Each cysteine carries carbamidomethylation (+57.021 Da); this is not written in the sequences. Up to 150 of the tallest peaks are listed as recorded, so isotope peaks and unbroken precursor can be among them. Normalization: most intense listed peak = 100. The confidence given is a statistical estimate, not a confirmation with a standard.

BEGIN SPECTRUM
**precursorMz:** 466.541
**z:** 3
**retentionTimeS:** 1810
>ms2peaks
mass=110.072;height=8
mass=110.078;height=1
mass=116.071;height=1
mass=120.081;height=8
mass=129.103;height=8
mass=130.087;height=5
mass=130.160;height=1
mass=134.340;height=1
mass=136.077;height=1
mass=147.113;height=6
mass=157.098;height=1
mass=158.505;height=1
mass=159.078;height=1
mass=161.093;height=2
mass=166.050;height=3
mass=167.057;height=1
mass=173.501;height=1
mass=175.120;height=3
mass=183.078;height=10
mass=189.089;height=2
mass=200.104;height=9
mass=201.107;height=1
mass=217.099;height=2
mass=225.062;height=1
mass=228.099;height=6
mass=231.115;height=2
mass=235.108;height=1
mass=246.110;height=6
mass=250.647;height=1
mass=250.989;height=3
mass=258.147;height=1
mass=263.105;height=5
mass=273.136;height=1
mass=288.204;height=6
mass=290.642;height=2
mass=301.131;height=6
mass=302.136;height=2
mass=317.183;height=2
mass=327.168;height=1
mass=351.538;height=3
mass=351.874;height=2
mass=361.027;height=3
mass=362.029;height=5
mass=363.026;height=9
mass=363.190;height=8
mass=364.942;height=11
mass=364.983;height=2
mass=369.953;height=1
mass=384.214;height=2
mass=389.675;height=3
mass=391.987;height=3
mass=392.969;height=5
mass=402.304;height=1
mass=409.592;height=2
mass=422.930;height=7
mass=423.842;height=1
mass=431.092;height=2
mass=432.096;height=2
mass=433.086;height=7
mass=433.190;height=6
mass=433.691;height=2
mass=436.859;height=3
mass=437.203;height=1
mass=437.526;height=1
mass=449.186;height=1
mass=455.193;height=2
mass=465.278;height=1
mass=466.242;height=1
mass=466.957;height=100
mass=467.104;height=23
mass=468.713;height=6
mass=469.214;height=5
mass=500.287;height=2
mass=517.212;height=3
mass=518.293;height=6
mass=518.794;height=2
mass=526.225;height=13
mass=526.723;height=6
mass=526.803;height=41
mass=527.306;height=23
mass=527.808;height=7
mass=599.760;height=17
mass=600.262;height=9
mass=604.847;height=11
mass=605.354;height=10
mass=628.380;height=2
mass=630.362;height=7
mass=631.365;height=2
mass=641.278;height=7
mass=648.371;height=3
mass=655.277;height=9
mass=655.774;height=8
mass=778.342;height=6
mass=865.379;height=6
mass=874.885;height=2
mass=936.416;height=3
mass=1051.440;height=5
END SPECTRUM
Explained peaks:
imm H 110.072
imm F 120.081
y1-H2O+ 129.103
y1-NH3+ 130.087
imm Y 136.077
y1+ 147.113
b2-NH3+ 183.078
b2+ 200.104
b2+ M+1 201.107
y2-H2O+ 258.147
y3+ 363.190
y6++ 389.675
y7++ 433.190
y7++ M+1 433.691
y8++ 468.713
y8++ M+1 469.214
y9-H2O++ 517.212
y9++ 526.225
y9++ M+1 526.723
y10++ 599.760
y10++ M+1 600.262
y5+ 641.278
y11-NH3++ 655.277
y11-NH3++ M+1 655.774
y6+ 778.342
y7+ 865.379
y8+ 936.416
y9+ 1051.440
Ranked matches:
1. AQFDASHYDSEK [0.99]
PTMs: none
Formula: C60H84N16O23
Monoisotopic mass: 1396.5895 Da
Protein's organism: Homo sapiens

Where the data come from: In terms of species, the sample is from Homo sapiens. Precursor fragmentation: HCD.